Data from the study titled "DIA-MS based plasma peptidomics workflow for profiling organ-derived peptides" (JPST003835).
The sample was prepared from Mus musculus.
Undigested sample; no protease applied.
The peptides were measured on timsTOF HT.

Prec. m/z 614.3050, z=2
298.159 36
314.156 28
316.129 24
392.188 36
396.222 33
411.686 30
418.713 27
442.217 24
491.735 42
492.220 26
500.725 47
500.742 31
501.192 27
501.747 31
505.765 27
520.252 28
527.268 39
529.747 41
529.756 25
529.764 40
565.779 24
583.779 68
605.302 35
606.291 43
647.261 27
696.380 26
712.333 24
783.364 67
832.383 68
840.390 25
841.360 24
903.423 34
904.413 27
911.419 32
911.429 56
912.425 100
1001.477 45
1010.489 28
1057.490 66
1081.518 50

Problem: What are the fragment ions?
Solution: [(647.26, "y7"), (832.38, "y9 +GK"), (903.42, "y10 +A"), (500.74, "y11^2 +P"), (1057.49, "y12 +G"), (396.22, "b5"), (696.38, "b8 +GKD"), (1010.49, "b12"), (1081.52, "b13 +A"), (491.74, "y11-H2O^2"), (492.22, "y11-NH3^2"), (520.25, "y12-H2O^2"), (605.30, "parent-H2O^2")]

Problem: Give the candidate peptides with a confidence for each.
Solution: AVGPAGKDGEAGAQ
Confidence in the match: 0.99
Next best: n/a